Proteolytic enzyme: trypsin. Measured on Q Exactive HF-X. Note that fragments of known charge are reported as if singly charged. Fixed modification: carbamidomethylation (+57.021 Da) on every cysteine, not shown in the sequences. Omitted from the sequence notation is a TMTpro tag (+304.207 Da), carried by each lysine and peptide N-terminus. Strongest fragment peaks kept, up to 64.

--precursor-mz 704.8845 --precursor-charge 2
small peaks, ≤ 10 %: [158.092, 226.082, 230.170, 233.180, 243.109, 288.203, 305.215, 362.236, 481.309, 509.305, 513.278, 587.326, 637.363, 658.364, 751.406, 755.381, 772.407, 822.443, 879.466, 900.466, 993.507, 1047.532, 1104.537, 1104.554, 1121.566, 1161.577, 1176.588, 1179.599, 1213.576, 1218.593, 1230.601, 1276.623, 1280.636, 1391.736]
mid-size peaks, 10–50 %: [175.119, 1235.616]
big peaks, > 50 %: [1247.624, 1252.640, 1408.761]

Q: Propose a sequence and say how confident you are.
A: GFQNAGNQLR - very strong, 99%

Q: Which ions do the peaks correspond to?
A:
prec: 1408.761
y1: 175.119
b4: 751.406
b5: 822.443
b3: 637.363
b1: 362.236
b8: 1121.566
b2: 509.305
y9: 1047.532
y6: 658.364
y7: 772.407
b7: 993.507
y8: 900.466
y5: 587.326
y7-NH3: 755.381
y4-NH3: 513.278
b6: 879.466
y1-NH3: 158.092
a2: 481.309
intact tag: 305.215
y2: 288.203
b8-NH3: 1104.537